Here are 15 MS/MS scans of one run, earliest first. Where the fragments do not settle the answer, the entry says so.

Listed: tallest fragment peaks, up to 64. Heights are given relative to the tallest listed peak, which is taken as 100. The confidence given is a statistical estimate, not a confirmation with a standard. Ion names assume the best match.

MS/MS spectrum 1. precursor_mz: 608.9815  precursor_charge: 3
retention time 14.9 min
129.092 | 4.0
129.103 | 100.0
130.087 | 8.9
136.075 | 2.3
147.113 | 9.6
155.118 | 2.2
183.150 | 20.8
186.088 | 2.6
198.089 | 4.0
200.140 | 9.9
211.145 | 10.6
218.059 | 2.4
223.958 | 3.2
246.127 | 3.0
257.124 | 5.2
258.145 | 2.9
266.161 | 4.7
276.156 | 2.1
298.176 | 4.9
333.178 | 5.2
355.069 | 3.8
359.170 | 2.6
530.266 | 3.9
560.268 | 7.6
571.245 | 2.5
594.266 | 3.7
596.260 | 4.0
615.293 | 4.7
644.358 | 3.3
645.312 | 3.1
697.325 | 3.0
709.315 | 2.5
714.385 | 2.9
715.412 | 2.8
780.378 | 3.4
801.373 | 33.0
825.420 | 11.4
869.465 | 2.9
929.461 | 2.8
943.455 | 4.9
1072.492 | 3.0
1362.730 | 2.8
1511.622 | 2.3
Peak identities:
147.113: y1
276.156: y2
333.178: y3
801.373: y7
200.140: b2
129.103: y1-H2O
130.087: y1-NH3
258.145: y2-H2O
298.176: int(PLS)
560.268: int(PLSFD)
ID: AKPLSFDHKPQNEGEK
P(correct): 90%
PTMs: none
Calculated mass: 1823.9166 Da
Share of listed intensity explained: 57%
Bonds covered: 5 of 15

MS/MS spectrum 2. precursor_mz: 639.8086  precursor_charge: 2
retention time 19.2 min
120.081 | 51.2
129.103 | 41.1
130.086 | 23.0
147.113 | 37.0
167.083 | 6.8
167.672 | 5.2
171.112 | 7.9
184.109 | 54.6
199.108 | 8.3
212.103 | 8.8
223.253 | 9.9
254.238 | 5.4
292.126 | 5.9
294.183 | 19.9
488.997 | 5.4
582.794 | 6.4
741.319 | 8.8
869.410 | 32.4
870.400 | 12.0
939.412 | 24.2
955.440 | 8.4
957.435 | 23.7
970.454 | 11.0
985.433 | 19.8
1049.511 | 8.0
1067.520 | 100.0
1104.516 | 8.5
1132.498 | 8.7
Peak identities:
147.113: y1
294.183: y2
869.410: y7
970.454: y8
1067.520: y9
582.794: y10²⁺
212.103: b2
985.433: b9
1132.498: b10
129.103: y1-H2O
130.086: y1-NH3
1049.511: y9-H2O
292.126: b3-NH3
184.109: a2
957.435: a9
171.112: int(PT-CO)
199.108: int(PT)
120.081: immonium F
ID: NPPTPQEQAFK with a sodium ion in place of a proton (+21.982 Da); the site is not settled
P(correct): 90%
From protein: NADP-dependent oxidoreductase domain-containing protein (SMACR_00518, A0A8S9A5I5)

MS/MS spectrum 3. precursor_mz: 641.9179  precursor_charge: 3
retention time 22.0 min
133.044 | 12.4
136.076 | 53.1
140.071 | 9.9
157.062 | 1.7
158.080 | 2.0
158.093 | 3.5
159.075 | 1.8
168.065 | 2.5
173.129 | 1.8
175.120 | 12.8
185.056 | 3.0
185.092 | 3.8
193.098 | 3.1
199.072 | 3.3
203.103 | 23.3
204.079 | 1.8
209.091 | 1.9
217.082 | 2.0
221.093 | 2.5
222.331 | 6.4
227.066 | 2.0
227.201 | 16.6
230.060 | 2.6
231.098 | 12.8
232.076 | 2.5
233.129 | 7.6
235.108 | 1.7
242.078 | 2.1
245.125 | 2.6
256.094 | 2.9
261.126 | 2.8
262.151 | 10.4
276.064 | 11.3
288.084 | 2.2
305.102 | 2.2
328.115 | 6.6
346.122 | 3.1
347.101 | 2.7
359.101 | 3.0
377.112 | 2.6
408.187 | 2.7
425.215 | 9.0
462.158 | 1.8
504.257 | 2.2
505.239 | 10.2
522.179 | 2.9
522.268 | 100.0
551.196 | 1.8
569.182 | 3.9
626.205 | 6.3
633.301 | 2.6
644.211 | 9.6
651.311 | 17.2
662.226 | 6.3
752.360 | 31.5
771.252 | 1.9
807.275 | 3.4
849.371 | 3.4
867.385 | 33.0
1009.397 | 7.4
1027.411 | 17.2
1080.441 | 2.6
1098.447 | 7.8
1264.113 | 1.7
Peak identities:
175.120: y1
262.151: y2
425.215: y3
522.268: y4
651.311: y5
752.360: y6
867.385: y7
1027.411: y8
1098.447: y9
231.098: b2
346.122: b3
662.226: b7
158.093: y1-NH3
245.125: y2-NH3
408.187: y3-NH3
504.257: y4-H2O
505.239: y4-NH3
633.301: y5-H2O
849.371: y7-H2O
1009.397: y8-H2O
1080.441: y9-H2O
328.115: b3-H2O
644.211: b7-H2O
807.275: b8-H2O
203.103: a2
193.098: int(GY-CO)
199.072: int(DT-H2O)
204.079: int(AC[+57.0215]-CO)
217.082: int(DT)
221.093: int(GY)
232.076: int(AC[+57.0215])
233.129: int(PY-CO)
235.108: int(YA)
261.126: int(PY)
276.064: int(C[+57.0215]D)
288.084: int(DDG)
347.101: int(AC[+57.0215]D)
359.101: int(C[+57.0215]DT-H2O)
377.112: int(C[+57.0215]DT)
133.044: immonium C(cam)
136.076: immonium Y
ID: TEDDGSGYAC[+57.0215]DTEPYSR selected as M+1
P(correct): 99%
PTMs: carbamidomethylation on C10
Calculated mass: 1921.7272 Da
Share of listed intensity explained: 85%
Bonds covered: 12 of 16

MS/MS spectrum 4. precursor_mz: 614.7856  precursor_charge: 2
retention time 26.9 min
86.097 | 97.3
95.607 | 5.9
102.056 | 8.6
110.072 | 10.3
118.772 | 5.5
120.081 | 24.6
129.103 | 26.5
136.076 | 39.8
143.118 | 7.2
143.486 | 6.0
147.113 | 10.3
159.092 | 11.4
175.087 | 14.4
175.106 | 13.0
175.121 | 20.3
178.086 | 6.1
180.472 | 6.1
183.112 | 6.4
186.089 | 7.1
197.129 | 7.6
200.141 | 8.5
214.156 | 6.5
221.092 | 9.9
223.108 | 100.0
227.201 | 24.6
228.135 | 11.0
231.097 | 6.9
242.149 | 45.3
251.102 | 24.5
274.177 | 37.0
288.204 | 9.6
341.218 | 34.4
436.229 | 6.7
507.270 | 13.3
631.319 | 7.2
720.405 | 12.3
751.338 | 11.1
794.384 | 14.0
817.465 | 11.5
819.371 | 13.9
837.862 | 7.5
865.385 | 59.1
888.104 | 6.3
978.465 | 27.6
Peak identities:
175.121: y1
436.229: y3
507.270: y4
751.338: y6
865.385: y7
978.465: y8
251.102: b2
223.108: a2
186.089: int(AN)
200.141: int(IN-CO)
228.135: int(IN)
86.097: immonium L/I
102.056: immonium E
120.081: immonium F
136.076: immonium Y
ID: SYINS[+27.9949]EANFR
P(correct): 90%
PTMs: formylation on S5
Calculated mass: 1227.5520 Da
Share of listed intensity explained: 54%
Bonds covered: 6 of 9
From protein: Transaldolase (SMACR_05032, A0A8S9A325)

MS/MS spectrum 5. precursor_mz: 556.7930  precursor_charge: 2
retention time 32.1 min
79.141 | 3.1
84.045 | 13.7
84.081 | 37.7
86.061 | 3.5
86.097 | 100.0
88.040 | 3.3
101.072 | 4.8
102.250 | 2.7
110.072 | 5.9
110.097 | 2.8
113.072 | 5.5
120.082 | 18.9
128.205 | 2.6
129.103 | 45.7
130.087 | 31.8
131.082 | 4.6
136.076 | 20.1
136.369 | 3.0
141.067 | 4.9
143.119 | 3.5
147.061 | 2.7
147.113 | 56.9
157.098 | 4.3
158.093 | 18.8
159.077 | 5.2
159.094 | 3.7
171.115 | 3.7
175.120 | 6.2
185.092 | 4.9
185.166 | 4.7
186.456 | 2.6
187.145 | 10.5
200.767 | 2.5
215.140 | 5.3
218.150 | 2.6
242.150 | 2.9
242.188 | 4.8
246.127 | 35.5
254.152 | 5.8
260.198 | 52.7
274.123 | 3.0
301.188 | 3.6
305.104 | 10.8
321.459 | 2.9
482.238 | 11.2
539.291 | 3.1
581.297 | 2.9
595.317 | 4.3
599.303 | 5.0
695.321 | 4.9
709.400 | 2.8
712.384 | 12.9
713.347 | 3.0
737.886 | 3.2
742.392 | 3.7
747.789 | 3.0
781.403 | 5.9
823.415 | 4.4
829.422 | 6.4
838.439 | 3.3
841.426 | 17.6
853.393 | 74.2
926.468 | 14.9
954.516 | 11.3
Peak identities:
147.113: y1
260.198: y2
599.303: y5
712.384: y6
841.426: y7
954.516: y8
159.077: b2
853.393: b8
129.103: y1-H2O
130.087: y1-NH3
242.188: y2-H2O
581.297: y5-H2O
823.415: y7-H2O
141.067: b2-H2O
254.152: b3-H2O
131.082: a2
187.145: int(TI-CO)
215.140: int(TI)
84.045: immonium E-H2O
84.081: immonium K-NH3
86.097: immonium L/I
ID: GTIEITTDLK plus a sodium ion in place of a proton (+21.982 Da), site not determined
P(correct): 90%
From protein: 60S acidic ribosomal protein P0 (SMACR_00356, A0A8S8ZQ76)

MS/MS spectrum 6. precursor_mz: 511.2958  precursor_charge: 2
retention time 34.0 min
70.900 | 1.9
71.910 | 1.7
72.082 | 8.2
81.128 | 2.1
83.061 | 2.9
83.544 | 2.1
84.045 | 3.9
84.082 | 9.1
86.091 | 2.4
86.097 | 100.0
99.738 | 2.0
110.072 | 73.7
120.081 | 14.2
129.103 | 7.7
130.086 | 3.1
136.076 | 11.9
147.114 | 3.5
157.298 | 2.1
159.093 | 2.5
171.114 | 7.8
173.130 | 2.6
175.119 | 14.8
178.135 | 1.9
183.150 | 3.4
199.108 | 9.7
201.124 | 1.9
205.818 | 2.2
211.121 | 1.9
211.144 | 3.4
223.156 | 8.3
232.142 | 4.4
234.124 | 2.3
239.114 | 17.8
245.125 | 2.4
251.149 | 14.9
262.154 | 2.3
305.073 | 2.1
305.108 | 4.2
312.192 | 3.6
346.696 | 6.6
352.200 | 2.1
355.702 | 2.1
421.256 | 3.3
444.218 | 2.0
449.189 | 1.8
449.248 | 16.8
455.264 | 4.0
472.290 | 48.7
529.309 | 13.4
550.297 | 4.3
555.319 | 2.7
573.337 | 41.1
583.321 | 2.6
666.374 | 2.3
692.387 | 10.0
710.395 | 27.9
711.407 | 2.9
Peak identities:
175.119: y1
262.154: y2
472.290: y4
573.337: y5
710.395: y6
355.702: y6²⁺
199.108: b2
312.192: b3
449.248: b4
550.297: b5
245.125: y2-NH3
455.264: y4-NH3
692.387: y6-H2O
346.696: y6-H2O²⁺
171.114: a2
421.256: a4
173.130: int(IS-CO)
183.150: int(PI-CO)
201.124: int(IS)
211.121: int(HT-CO)
211.144: int(PI)
223.156: int(LH-CO)
239.114: int(HT)
251.149: int(LH)
352.200: int(LHT)
86.097: immonium L/I
110.072: immonium H
ID: [+27.9949]-GILHTPISR
P(correct): 85%
PTMs: formylation on the N-terminus
Calculated mass: 1020.5716 Da
Share of listed intensity explained: 78%
Bonds covered: 6 of 8
From protein: Isocitrate dehydrogenase [NAD] subunit 1, mitochondrial (SMACR_01458, A0A8S8ZN47)

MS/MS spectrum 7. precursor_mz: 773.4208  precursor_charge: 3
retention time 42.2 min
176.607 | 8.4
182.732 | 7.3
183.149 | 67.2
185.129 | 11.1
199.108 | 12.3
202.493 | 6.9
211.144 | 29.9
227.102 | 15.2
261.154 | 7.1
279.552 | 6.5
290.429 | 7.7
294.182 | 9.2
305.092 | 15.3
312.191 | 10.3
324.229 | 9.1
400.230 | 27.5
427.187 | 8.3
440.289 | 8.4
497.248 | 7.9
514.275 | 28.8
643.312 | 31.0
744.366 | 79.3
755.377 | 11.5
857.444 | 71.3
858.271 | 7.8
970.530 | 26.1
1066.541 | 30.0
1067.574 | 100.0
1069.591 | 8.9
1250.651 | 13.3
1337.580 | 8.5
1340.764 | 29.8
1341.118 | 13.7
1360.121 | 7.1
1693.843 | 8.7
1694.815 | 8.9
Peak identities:
400.230: y3
514.275: y4
643.312: y5
744.366: y6
857.444: y7
970.530: y8
1067.574: y9
1693.843: y15
185.129: b2
1250.651: b12
497.248: y4-NH3
183.149: int(PL-CO)
199.108: int(PT)
211.144: int(PL)
227.102: int(PE)
294.182: int(PTL-H2O)
312.191: int(PTL)
324.229: int(PLL)
440.289: int(PTLK)
ID: IAPTLKPEEAAEPLLTENPQR selected as M+1
P(correct): 90%
PTMs: none
Calculated mass: 2316.2325 Da
Share of listed intensity explained: 75%
Bonds covered: 9 of 20
From protein: ribonucleoside-diphosphate reductase (SMACR_02161, A0A8S8ZTD3)

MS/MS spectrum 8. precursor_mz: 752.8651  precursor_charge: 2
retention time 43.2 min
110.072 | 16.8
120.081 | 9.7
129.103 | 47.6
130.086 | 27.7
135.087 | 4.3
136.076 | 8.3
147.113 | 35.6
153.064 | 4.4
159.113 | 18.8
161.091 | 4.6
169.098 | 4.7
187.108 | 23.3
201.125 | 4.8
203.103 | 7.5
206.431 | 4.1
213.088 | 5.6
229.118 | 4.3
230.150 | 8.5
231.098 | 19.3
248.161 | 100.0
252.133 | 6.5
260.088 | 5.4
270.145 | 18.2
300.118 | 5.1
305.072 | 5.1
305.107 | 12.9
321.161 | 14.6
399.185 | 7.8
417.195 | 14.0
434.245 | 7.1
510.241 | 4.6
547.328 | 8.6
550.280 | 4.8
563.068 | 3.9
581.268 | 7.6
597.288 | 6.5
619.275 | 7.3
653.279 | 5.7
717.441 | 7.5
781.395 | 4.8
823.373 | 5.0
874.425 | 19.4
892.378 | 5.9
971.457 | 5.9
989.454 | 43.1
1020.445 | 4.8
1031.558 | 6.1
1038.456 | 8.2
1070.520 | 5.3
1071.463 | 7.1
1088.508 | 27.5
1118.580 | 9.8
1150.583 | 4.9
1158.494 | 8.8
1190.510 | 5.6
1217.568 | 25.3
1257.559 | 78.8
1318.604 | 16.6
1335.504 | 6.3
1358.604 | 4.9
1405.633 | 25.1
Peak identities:
147.113: y1
248.161: y2
597.288: y5
781.395: y7
989.454: y9
1088.508: y10
1217.568: y11
1318.604: y12
1405.633: y13
187.108: b2
417.195: b4
653.279: b6
1257.559: b12
1358.604: b13
129.103: y1-H2O
130.086: y1-NH3
230.150: y2-H2O
971.457: y9-H2O
1070.520: y10-H2O
169.098: b2-H2O
270.145: b3-H2O
399.185: b4-H2O
159.113: a2
201.125: int(LS)
203.103: int(TE-CO)
213.088: int(TE-H2O)
229.118: int(EV)
231.098: int(TE)
120.081: immonium F
ID: VSTEVDAALSFDTK with a sodium ion in place of a proton (+21.982 Da) (unlocalised)
P(correct): 90%
From protein: Transaldolase (SMACR_05032, A0A8S9A325)

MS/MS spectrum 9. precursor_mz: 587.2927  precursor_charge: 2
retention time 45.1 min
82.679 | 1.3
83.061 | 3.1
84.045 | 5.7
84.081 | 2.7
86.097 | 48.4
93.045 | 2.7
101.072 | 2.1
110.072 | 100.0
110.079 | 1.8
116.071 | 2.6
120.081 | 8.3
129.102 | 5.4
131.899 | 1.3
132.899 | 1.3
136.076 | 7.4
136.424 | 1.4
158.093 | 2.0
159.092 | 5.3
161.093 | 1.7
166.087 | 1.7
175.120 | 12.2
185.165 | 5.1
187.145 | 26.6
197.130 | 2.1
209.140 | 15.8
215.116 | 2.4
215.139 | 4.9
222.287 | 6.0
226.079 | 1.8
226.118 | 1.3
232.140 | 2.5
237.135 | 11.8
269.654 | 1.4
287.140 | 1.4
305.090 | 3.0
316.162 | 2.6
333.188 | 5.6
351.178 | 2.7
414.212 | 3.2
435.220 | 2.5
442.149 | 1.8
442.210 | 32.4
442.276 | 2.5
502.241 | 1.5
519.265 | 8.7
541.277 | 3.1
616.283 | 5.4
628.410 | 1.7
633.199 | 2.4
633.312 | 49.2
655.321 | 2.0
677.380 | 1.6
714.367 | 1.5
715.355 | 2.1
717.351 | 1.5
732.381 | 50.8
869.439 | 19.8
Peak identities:
175.120: y1
232.140: y2
333.188: y3
519.265: y4
633.312: y5
732.381: y6
869.439: y7
435.220: y7²⁺
442.210: b3
541.277: b4
655.321: b5
158.093: y1-NH3
215.116: y2-NH3
316.162: y3-NH3
502.241: y4-NH3
616.283: y5-NH3
714.367: y6-H2O
715.355: y6-NH3
287.140: b2-H2O
414.212: a3
209.140: int(HV-CO)
237.135: int(HV)
351.178: int(HVN)
86.097: immonium L/I
110.072: immonium H
136.076: immonium Y
159.092: immonium W
ID: [+27.9949]-YIHVNWTGR
P(correct): 90%
PTMs: formylation on the N-terminus
Calculated mass: 1172.5727 Da
Share of listed intensity explained: 79%
Bonds covered: 7 of 8
From protein: 6-phosphogluconate dehydrogenase, decarboxylating (SMACR_02832, A0A8S9A005)

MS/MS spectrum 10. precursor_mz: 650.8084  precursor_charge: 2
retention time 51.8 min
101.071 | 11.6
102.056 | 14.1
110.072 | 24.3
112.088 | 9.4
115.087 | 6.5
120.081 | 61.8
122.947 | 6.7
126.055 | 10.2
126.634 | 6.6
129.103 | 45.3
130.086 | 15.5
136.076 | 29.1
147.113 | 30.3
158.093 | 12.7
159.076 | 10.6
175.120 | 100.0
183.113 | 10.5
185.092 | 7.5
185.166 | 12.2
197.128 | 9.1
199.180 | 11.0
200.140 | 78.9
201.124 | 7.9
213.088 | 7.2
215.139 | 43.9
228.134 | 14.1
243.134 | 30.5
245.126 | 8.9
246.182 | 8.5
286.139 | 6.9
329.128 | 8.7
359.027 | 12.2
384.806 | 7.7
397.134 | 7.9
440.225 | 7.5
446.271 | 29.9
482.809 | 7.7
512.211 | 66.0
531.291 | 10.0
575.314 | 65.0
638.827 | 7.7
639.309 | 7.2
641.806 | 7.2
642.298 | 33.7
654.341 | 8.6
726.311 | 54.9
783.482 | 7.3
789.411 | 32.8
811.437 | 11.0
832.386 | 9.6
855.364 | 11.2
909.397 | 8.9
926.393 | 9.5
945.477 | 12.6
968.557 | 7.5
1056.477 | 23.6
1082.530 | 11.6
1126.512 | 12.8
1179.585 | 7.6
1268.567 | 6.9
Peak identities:
175.120: y1
446.271: y4
575.314: y5
789.411: y7
228.134: b2
512.211: b4
726.311: b6
855.364: b7
926.393: b8
1126.512: b10
158.093: y1-NH3
245.126: y2-NH3
909.397: y8-NH3
1056.477: y9-NH3
200.140: a2
641.806: p-H2O²⁺
642.298: p-NH3²⁺
183.113: int(IS-H2O)
201.124: int(IS)
102.056: immonium E
112.088: immonium R-NH3
120.081: immonium F
ID: NLFDVDEAISR plus a sodium ion in place of a proton (+21.982 Da), site not determined
P(correct): 90%
From protein: Ketol-acid reductoisomerase, mitochondrial (SMACR_03111, A0A8S8ZUD5)

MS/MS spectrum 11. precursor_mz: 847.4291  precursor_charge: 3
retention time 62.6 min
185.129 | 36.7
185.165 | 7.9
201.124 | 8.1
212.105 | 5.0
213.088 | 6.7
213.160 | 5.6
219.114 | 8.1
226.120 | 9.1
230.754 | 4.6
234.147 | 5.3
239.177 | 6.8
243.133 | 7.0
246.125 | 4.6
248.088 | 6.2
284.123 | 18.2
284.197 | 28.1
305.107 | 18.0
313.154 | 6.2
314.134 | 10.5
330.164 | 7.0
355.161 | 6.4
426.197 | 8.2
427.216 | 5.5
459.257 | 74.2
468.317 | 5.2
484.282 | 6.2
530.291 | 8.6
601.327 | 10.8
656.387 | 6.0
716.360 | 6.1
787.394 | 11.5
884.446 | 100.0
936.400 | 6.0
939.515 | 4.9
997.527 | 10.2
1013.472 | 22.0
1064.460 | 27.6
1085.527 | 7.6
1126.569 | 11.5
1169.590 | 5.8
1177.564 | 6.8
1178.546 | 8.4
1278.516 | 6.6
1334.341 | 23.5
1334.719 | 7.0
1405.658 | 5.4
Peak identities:
185.129: b2
284.197: b3
884.446: b11-H2O
ID: ALVSSGASTGAHEAVELRDNDQRR selected as M+1
P(correct): 30%
Alternative assignments: ALVSSGASTGAHEAVELRDN[+0.9840]DQRR - 5%
A deamidated peptide is hard to tell from a heavier isotope of the unmodified one.

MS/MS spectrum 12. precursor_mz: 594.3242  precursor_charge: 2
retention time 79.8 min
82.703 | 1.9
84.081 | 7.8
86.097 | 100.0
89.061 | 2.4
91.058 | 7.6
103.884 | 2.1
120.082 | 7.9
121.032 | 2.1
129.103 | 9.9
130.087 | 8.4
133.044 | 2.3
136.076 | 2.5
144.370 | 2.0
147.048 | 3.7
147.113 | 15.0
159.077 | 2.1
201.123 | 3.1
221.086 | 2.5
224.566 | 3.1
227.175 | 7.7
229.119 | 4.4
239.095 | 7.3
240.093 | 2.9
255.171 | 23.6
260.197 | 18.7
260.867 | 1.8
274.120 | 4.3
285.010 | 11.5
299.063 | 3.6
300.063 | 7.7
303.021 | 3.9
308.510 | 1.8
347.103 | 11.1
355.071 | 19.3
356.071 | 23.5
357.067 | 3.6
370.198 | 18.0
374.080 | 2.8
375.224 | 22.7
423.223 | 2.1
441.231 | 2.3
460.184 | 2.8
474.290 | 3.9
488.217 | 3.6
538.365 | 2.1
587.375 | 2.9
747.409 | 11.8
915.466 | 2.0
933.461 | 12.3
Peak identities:
147.113: y1
260.197: y2
375.224: y3
474.290: y4
587.375: y5
747.409: y6
933.461: y8
255.171: b2
370.198: b3
441.231: b4
129.103: y1-H2O
130.087: y1-NH3
915.466: y8-H2O
423.223: b4-H2O
227.175: a2
201.123: int(ID-CO)
229.119: int(ID)
274.120: int(C[+57.0215]L)
347.103: int(DAC[+57.0215])
460.184: int(IDAC[+57.0215])
488.217: int(C[+57.0215]LVD)
84.081: immonium K-NH3
86.097: immonium L/I
133.044: immonium C(cam)
ID: [+27.9949]-LIDAC[+57.0215]LVDLK
P(correct): 80%

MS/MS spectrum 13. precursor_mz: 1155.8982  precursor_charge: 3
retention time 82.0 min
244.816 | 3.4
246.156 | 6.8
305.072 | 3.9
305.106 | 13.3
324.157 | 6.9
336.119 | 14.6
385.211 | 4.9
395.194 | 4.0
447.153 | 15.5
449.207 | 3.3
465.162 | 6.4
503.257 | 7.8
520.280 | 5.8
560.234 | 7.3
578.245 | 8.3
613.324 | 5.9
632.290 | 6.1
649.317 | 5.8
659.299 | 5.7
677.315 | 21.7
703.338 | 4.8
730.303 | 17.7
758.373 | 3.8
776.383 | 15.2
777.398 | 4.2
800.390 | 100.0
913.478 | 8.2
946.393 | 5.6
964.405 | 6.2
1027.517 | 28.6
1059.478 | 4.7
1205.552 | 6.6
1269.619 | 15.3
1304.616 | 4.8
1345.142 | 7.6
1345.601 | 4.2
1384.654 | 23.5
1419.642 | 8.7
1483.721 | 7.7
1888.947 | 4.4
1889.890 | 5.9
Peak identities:
246.156: y2
503.257: y4
703.338: y6
800.390: y7
913.478: y8
1027.517: y9
465.162: b4
578.245: b5
677.315: b6
776.383: b7
447.153: b4-H2O
560.234: b5-H2O
659.299: b6-H2O
758.373: b7-H2O
649.317: a6
324.157: int(PPE)
336.119: int(YGD)
385.211: int(GDLV)
395.194: int(PPEA)
ID: EYGDLVVPPEAGYDFSIQVDLENLPAEQEAR selected as M+2
P(correct): 80%
Alternative assignments: EYGDLVVPPEAGYDFSIQ[+0.9840]VDLENLPAEQEAR selected as M+1 - 10%
A deamidated peptide is hard to tell from a heavier isotope of the unmodified one.
From protein: Arp2/3 complex 34 kDa subunit (SMACR_00432, A0A8S8ZUI1)

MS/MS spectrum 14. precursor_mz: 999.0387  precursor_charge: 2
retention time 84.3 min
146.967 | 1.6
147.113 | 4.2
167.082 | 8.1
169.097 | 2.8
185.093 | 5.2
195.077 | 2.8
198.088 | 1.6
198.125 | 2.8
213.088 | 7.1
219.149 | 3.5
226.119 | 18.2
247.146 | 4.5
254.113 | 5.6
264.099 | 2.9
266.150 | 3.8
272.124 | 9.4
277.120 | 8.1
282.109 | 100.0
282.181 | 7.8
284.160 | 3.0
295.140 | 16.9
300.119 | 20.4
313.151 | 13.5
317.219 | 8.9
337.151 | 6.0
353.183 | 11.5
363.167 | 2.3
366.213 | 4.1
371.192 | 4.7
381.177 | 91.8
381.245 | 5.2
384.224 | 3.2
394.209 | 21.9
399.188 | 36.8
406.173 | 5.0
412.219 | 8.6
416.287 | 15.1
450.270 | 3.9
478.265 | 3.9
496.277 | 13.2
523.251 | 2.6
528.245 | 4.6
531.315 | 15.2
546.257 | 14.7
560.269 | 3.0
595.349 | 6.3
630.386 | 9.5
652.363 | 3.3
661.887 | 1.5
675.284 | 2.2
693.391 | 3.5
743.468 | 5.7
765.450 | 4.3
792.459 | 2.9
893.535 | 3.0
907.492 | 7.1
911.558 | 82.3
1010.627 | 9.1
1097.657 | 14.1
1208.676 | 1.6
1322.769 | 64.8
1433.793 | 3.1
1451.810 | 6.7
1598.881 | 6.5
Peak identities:
147.113: y1
317.219: y3
416.287: y4
531.315: y5
630.386: y6
743.468: y7
911.558: y9
1010.627: y10
1097.657: y11
1322.769: y13
661.887: y13²⁺
1451.810: y14
1598.881: y15
213.088: b2
300.119: b3
399.188: b4
546.257: b5
1433.793: y14-H2O
195.077: b2-H2O
282.109: b3-H2O
381.177: b4-H2O
528.245: b5-H2O
185.093: a2
272.124: a3
371.192: a4
169.097: int(PA)
198.125: int(PQ-CO)
219.149: int(VF-CO)
226.119: int(PQ)
247.146: int(VF)
266.150: int(PSV-H2O)
277.120: int(FE)
282.181: int(PAL)
284.160: int(PSV)
295.140: int(PQS-H2O)
313.151: int(PQS)
412.219: int(PQSV)
496.277: int(PALVD)
560.269: int(PSVFE)
595.349: int(PALVDV)
ID: [+27.9949]-SPSVFEPQSVPALVDVGLK
P(correct): 90%
PTMs: formylation on the N-terminus
Calculated mass: 1996.0517 Da
Share of listed intensity explained: 85%
Bonds covered: 14 of 18
From protein: Thiazole biosynthetic enzyme (SMACR_06409, A0A8S8ZIK3)

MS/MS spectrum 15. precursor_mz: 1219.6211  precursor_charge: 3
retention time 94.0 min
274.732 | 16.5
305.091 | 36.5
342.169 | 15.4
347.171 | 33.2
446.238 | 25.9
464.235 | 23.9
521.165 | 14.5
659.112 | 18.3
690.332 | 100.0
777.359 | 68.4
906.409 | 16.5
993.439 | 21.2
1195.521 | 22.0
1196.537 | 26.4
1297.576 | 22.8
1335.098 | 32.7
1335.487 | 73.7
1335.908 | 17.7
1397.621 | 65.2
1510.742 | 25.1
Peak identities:
464.235: y4
690.332: y6
777.359: y7
906.409: y8
993.439: y9
1195.521: y11
1397.621: y13
347.171: b3
446.238: b4
ID: AQFVQTNIADTLTLLEAAAATITTTTSESPETESK selected as M+3
P(correct): 80%
Alternative assignments: AQFVQTN[+0.9840]IADTLTLLEAAAATITTTTSESPETESK selected as M+2 - 10%
A deamidated peptide is hard to tell from a heavier isotope of the unmodified one.
From protein: NAD-dependent epimerase/dehydratase domain-containing protein (SMACR_06379, A0A8S8ZH72)

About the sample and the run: Sample organism: Sordaria macrospora. Experimental condition: genotype: wild type; medium: SWG medium. The protein sample was treated with trypsin for digestion. Spectra were acquired by HCD fragmentation; the instrument was Q Exactive HF.